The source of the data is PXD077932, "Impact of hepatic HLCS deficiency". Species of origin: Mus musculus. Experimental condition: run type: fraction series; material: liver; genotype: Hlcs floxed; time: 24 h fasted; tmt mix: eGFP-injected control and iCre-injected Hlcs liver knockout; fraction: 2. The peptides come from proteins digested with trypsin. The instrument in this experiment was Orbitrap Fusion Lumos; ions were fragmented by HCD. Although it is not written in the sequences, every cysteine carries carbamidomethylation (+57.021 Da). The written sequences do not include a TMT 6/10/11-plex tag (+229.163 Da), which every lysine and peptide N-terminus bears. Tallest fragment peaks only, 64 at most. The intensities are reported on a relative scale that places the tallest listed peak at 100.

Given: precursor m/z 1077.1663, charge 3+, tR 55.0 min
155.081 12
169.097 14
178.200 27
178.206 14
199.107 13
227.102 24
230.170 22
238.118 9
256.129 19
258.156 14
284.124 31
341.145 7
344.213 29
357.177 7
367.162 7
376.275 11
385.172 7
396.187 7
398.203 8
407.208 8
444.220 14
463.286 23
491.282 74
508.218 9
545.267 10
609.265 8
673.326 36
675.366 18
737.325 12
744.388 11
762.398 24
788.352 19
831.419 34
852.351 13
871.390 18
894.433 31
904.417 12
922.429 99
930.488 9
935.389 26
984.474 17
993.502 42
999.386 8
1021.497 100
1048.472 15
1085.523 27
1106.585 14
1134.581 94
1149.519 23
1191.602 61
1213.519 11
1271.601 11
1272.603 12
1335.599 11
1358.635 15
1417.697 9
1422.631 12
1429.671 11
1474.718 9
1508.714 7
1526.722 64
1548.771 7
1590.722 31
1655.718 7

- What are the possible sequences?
  NFPSSCVLGPEGTPASWTLM(+15.99)DQTGEM(+15.99)R
Conf.: near certain

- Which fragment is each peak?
  1021.497: b7, 922.429: b6, 1134.581: b8, 491.282: b2, 1191.602: b9, 993.502: a7, 673.326: y6-CH4SO, 894.433: a6, 1590.722: y14-CH4SO, 284.124: internal-GPE, 344.213: b1, 935.389: y8-CH4SO, 227.102: internal-PE, 762.398: b5, 463.286: a2, 1149.519: y10-CH4SO, 230.170: whole tag, 788.352: y7-CH4SO, 256.129: internal-GTP, 675.366: b4, 1048.472: y9-CH4SO, 169.097: internal-PA, 258.156: y2-CH4SO, 444.220: y4-CH4SO, 1106.585: a8, 199.107: internal-TP, 852.351: y7, 155.081: internal-GP, 1422.631: y12-CH4SO, 737.325: y6, 904.417: b6-H2O, 1335.599: y11-CH4SO, 1213.519: y10, 744.388: b5-H2O, 545.267: y5-CH4SO, 238.118: internal-GTP-H2O, 508.218: y4, 1474.718: b12, 1417.697: b11, 609.265: y5, 999.386: y8, 385.172: internal-PEGT, 341.145: internal-GPEG, 357.177: internal-TPAS

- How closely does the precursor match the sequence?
  theoretical_mz=1077.1649; error=+1.3 ppm.

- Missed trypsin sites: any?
  None were missed.

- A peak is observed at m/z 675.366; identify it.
  The ion b4 gives the peak at m/z 675.366; it corresponds to the first 4 residues (NFPS), charge 1+.